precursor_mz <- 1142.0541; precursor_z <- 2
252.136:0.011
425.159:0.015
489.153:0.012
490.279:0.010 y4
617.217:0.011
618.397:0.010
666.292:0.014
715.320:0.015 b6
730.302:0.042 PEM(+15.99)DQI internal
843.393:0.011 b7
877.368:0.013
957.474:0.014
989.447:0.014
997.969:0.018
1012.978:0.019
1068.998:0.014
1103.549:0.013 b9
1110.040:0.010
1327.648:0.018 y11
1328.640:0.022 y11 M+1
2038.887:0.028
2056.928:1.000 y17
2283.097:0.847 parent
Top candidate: LIPEM(+15.99)DQIFTEVEMTTLEK
Confidence: good, 90%
Calculated mass: 2282.1062 Da | Precursor error: -5.5 ppm | Matched intensity: 91% | Bonds covered: 6 of 18 | Source protein: Hypoxia up-regulated protein 1 (HYOU1, A0A3Q1MJM1) | Position in protein: 888-906 | Neutral mass: 2282.094 Da | Order taken from the database: P3-D6, T10-T15, T16-K19

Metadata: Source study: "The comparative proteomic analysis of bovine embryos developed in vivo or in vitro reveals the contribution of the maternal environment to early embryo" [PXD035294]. Sample origin: Bos taurus. The study compares the proteome of bovine embryos developed in vivo (recovered from superovulated, inseminated donors) with embryos produced in vitro, to assess the maternal contribution to early development. Pools of 4 grade-1 embryos at five stages (4-6 cell, 8-12 cell, morula, compact morula, blastocyst) were analysed by label-free quantitative nanoLC-MS/MS, with 3-4 pools per origin and stage. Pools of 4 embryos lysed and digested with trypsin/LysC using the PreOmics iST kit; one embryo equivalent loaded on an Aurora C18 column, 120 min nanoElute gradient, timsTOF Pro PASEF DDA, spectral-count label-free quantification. The enzyme used for digestion was trypsin. The measurements were made on timsTOF.